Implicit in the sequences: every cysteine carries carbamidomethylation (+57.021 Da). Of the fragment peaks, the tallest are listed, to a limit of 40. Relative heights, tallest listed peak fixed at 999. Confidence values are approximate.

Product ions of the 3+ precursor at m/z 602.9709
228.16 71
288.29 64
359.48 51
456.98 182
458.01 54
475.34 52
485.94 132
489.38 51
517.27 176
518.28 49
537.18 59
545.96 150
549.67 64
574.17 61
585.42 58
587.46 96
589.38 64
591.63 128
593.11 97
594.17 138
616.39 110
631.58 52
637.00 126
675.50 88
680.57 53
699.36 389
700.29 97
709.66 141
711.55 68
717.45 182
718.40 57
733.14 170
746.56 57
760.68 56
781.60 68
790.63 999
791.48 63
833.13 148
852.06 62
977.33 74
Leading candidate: NLDGDNKGYITVNDLR [99%]
Mods: none; Calculated mass: 1805.8908 Da; Mass error: +0.0 ppm; Explained intensity: 61%; Cleavages seen: 7 of 15; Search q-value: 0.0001; Precursor neutral mass: 1805.891 Da; Residues whose order the peaks leave open: N1-L2, G4-Y9, N13-D14, L15-R16
Explained peaks:
228.16 71 b2
288.29 64 y2
359.48 51 y6++
456.98 182 none
458.01 54 none
475.34 52 none
485.94 132 none
489.38 51 none
517.27 176 y4
518.28 49 y4 isotope
537.18 59 none
545.96 150 b10++
549.67 64 none
574.17 61 none
585.42 58 none
587.46 96 b11-H2O++
589.38 64 none
591.63 128 none
593.11 97 none
594.17 138 none
616.39 110 y5
631.58 52 none
637.00 126 b12-H2O++
675.50 88 none
680.57 53 none
699.36 389 y6-H2O
700.29 97 y6-H2O isotope
709.66 141 none
711.55 68 none
717.45 182 y6
718.40 57 y6 isotope
733.14 170 y13++
746.56 57 none
760.68 56 b14++
781.60 68 y14-H2O++
790.63 999 y14++
791.48 63 none
833.13 148 none
852.06 62 none
977.33 74 b9

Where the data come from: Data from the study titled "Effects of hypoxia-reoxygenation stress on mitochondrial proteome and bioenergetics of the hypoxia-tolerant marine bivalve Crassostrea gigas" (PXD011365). Taxonomy: Magallana gigas. Sample conditions: material: gill mitochondria; extract: phosphoprotein-enriched mitochondrial proteins. Proteolysis was carried out with trypsin. Fragments were measured at unit resolution, so match them within 0.5 m/z.